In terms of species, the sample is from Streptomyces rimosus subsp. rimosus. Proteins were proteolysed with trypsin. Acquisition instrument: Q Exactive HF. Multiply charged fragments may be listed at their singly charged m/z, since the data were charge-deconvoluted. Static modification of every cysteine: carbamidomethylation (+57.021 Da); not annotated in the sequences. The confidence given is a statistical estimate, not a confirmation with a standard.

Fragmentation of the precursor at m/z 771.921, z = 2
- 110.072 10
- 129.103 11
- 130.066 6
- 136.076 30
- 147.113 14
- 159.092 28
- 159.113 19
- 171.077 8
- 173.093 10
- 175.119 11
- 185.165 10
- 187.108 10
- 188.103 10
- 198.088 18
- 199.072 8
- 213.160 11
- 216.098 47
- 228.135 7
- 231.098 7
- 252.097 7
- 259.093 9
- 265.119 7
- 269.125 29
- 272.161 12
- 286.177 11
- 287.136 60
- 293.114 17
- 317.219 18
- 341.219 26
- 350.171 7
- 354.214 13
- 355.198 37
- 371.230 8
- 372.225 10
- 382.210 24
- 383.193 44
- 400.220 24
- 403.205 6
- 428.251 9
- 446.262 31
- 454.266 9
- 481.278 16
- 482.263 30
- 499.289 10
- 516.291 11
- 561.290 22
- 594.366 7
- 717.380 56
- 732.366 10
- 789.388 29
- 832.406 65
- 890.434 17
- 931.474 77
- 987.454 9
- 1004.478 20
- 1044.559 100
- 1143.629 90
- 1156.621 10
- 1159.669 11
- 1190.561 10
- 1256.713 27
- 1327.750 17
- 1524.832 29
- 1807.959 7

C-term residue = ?
Lysine (K)

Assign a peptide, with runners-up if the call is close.
QSAIVLVDGVDEGLK
Confidence: near certain, 99%

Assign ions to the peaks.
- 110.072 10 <none>
- 129.103 11 <y1-H2O+>
- 130.066 6 <none>
- 136.076 30 <none>
- 147.113 14 <y1+>
- 159.092 28 <none>
- 159.113 19 <none>
- 171.077 8 <none>
- 173.093 10 <none>
- 175.119 11 <none>
- 185.165 10 <int IV-CO>
- 187.108 10 <none>
- 188.103 10 <a2+>
- 198.088 18 <b2-H2O+>
- 199.072 8 <b2-NH3+>
- 213.160 11 <int IV>
- 216.098 47 <b2+>
- 228.135 7 <none>
- 231.098 7 <none>
- 252.097 7 <none>
- 259.093 9 <none>
- 265.119 7 <none>
- 269.125 29 <b3-H2O+>
- 272.161 12 <int SAI>
- 286.177 11 <none>
- 287.136 60 <b3+>
- 293.114 17 <none>
- 317.219 18 <y3+>
- 341.219 26 <none>
- 350.171 7 <none>
- 354.214 13 <none>
- 355.198 37 <none>
- 371.230 8 <int SAIV>
- 372.225 10 <a4+>
- 382.210 24 <b4-H2O+>
- 383.193 44 <b4-NH3+>
- 400.220 24 <b4+>
- 403.205 6 <none>
- 428.251 9 <y4-H2O+>
- 446.262 31 <y4+>
- 454.266 9 <none>
- 481.278 16 <b5-H2O+>
- 482.263 30 <b5-NH3+>
- 499.289 10 <b5+>
- 516.291 11 <none>
- 561.290 22 <y5+>
- 594.366 7 <b6-H2O+>
- 717.380 56 <y7+>
- 732.366 10 <none>
- 789.388 29 <none>
- 832.406 65 <y8+>
- 890.434 17 <none>
- 931.474 77 <y9+>
- 987.454 9 <none>
- 1004.478 20 <none>
- 1044.559 100 <y10+>
- 1143.629 90 <y11+>
- 1156.621 10 <none>
- 1159.669 11 <none>
- 1190.561 10 <none>
- 1256.713 27 <y12+>
- 1327.750 17 <y13+>
- 1524.832 29 <none>
- 1807.959 7 <none>

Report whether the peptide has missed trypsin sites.
No, none.

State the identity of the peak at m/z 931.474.
m/z 931.474 represents y9+, namely the last 9 residues (VDGVDEGLK), charge 1+.

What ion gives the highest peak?
At m/z 1044.559: y10+, corresponding to the last 10 residues (LVDGVDEGLK), charge 1+.

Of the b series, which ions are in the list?
b2, b3, b4 and b5.